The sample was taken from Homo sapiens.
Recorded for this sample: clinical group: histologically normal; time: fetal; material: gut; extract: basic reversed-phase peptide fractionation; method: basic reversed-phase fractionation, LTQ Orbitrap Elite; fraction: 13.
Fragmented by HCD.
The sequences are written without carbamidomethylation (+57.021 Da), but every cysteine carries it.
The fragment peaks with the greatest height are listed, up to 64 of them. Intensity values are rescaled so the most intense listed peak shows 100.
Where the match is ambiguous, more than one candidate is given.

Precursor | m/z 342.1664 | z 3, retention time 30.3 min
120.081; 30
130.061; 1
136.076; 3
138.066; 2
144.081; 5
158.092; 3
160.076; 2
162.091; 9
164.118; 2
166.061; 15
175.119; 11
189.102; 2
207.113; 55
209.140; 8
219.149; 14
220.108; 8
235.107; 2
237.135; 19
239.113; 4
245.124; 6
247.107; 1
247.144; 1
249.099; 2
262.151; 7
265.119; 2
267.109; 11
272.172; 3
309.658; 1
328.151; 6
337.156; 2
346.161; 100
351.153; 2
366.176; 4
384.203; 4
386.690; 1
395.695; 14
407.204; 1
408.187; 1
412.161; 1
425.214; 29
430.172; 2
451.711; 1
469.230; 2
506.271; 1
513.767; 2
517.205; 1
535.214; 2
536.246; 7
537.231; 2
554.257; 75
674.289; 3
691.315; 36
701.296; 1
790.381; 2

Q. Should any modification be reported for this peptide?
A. No, there is none to report.

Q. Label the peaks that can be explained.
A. 120.081: imm(F), 136.076: imm(Y), 158.092: y1-NH3, 175.119: y1, 207.113: a2, 209.140: VH-CO internal, 219.149: FV-CO internal, 235.107: b2, 237.135: VH internal, 239.113: HE-CO internal, 245.124: y2-NH3, 247.144: FV internal, 249.099: HE-H2O internal, 262.151: y2, 267.109: HE internal, 337.156: y5-H2O²⁺, 346.161: y5²⁺, 366.176: VHE internal, 384.203: FVH internal, 386.690: y6-H2O²⁺, 395.695: y6²⁺, 407.204: y3-H2O, 408.187: y3-NH3, 412.161: HEY-H2O internal, 425.214: y3, 430.172: HEY internal, 469.230: y7²⁺, 517.205: HEYS internal, 536.246: y4-H2O, 537.231: y4-NH3, 554.257: y4, 674.289: y5-NH3, 691.315: y5, 790.381: y6

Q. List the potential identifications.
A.
  SFVHEYSR (99%)

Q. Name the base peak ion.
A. m/z 346.161 is assigned as y5²⁺, that is, the last 5 residues (HEYSR), charge 2+.